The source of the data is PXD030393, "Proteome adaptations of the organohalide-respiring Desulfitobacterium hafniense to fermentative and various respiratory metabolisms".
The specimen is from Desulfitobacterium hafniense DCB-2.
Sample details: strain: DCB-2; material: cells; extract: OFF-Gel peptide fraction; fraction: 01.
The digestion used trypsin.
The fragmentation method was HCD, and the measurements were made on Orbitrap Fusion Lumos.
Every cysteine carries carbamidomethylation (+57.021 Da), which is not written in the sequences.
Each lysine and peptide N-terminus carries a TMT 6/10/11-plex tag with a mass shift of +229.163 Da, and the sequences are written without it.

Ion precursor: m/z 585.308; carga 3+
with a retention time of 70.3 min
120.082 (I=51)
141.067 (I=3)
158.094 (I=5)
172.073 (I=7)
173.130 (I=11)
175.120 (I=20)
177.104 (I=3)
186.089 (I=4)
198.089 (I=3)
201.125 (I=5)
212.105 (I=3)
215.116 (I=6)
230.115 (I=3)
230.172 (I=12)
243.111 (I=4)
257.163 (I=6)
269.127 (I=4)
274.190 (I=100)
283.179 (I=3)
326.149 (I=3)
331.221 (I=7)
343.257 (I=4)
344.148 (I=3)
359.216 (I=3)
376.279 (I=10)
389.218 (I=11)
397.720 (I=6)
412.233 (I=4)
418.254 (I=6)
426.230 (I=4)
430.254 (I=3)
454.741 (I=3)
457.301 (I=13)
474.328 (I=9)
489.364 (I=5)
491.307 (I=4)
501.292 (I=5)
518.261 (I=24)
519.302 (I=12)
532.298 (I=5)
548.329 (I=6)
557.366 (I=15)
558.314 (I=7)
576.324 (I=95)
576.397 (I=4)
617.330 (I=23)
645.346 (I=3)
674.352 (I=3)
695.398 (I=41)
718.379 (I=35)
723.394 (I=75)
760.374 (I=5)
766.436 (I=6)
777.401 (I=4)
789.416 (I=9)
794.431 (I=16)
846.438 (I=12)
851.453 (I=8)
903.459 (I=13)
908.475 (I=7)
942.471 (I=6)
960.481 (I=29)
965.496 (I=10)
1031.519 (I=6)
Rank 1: TSTGFAGGGATVEDVR, probability 99%
Modified residues: only the fixed ones; Bonds covered: 15 of 15; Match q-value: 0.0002; Protein match: Deoxyribose-phosphate aldolase (deoC, B8FUK9); Location: 157-172; Precursor neutral mass: 1752.902 Da; Order not fixed by the main ion series: none
What each peak is: [(120.08, "Imm-F"), (158.09, "y1-NH3"), (172.07, "internal GGG"), (173.13, "internal TV-CO"), (175.12, "y1"), (186.09, "internal AGG"), (201.13, "internal TV"), (212.11, "internal GAT-H2O"), (230.12, "internal GAT"), (230.17, "cleaved tag"), (243.11, "internal AGGG"), (257.16, "y2-NH3"), (274.19, "y2"), (331.22, "b1"), (344.15, "internal VED"), (389.22, "y3"), (418.25, "b2"), (491.31, "a3"), (501.29, "b3-H2O"), (518.26, "y4"), (519.30, "b3"), (548.33, "a4"), (558.31, "b4-H2O"), (576.32, "b4"), (617.33, "y5"), (695.40, "a5"), (718.38, "y6"), (723.39, "b5"), (766.44, "a6"), (789.42, "y7"), (794.43, "b6"), (846.44, "y8"), (851.45, "b7"), (903.46, "y9"), (908.48, "b8"), (942.47, "y10-H2O"), (960.48, "y10"), (965.50, "b9"), (1031.52, "y11")]